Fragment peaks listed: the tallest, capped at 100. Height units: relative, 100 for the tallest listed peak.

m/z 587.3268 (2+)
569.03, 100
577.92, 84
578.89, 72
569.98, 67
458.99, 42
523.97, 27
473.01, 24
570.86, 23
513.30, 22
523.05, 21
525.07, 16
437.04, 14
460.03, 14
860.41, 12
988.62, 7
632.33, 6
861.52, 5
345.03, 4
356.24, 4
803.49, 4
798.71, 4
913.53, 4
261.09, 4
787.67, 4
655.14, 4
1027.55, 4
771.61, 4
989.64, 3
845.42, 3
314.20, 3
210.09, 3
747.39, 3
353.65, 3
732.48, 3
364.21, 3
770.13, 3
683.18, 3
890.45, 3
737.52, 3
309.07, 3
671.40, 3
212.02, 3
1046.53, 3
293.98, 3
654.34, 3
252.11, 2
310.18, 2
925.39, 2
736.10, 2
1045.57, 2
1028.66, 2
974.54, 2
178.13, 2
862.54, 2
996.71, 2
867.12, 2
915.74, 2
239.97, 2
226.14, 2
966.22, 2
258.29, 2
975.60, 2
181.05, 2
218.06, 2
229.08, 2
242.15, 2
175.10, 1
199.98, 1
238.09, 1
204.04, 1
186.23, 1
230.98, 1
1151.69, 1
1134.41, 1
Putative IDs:
  KK[Carbamidomethyl]LDELENK (0.35)
  K[Carbamidomethyl]KLDELENK (0.20)
Too few site-determining ions to place the modification firmly.
Neutral mass: 1172.639 Da
Identified fragments (top candidate): y2 = 261.09, y4^2 = 252.11, y5 = 632.33, y6 = 747.39, y7 = 860.41, y8 = 1045.57, y8^2 = 523.05, b2 = 314.20, b5 = 671.40, b7 = 913.53, b5-17 = 654.34, parent-18^2 = 577.92, y7+i = 861.52

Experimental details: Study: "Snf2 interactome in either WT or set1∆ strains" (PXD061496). organism=Saccharomyces cerevisiae. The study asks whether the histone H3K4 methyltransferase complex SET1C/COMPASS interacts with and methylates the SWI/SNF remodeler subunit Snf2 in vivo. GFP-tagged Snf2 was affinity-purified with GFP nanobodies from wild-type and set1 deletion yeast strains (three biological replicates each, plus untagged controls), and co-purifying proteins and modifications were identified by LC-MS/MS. Sample conditions: material: Snf2-GFP affinity purification; extract: GFP nanobody pull-down, in-gel trypsin digest. Enzyme used for proteolysis: trypsin. Spectrometer: Orbitrap Fusion. Fragment masses are of low resolution, good to about 0.5 m/z.